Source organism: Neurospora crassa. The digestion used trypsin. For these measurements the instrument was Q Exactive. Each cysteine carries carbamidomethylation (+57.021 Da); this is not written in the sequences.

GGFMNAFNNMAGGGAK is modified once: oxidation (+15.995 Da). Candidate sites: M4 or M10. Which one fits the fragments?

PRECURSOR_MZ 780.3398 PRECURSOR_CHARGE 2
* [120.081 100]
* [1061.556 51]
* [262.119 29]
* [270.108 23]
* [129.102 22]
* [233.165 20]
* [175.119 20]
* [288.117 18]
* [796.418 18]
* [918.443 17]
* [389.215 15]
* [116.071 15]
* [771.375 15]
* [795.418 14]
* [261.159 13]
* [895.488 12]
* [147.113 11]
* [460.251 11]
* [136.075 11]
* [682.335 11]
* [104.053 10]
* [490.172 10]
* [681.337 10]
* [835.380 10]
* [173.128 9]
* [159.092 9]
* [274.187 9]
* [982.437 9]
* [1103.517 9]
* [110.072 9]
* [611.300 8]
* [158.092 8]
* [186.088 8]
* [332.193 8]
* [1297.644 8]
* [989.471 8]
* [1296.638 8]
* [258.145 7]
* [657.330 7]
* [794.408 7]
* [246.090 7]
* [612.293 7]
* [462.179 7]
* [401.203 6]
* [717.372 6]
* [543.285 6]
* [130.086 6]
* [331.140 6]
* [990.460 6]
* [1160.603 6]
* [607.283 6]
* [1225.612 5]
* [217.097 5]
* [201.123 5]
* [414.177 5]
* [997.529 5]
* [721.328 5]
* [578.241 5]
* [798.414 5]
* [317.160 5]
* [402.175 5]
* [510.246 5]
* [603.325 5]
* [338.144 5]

The signal assigned to y7 at 607.283, y9 at 835.380 and y10 at 982.437 is compatible with M10 and not with M4. Localized to M10: GGFMNAFNNM(+15.99)AGGGAK.

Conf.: near certain
Fragment assignments: y1 at 147.113, y4 at 332.193, y5 at 389.215, y6 at 460.251, y7 at 607.283, y8 at 721.328, y9 at 835.380, y10 at 982.437, b3 at 262.119, b6 at 578.241, y1-H2O at 129.102, y1-NH3 at 130.086, y2-NH3 at 201.123, y3-NH3 at 258.145, y7-CH4SO at 543.285, y8-CH4SO at 657.330, y9-CH4SO at 771.375, y10-CH4SO at 918.443, y12-CH4SO at 1103.517, b5-NH3 at 490.172, int AGG at 186.088, imm M at 104.053, imm F at 120.081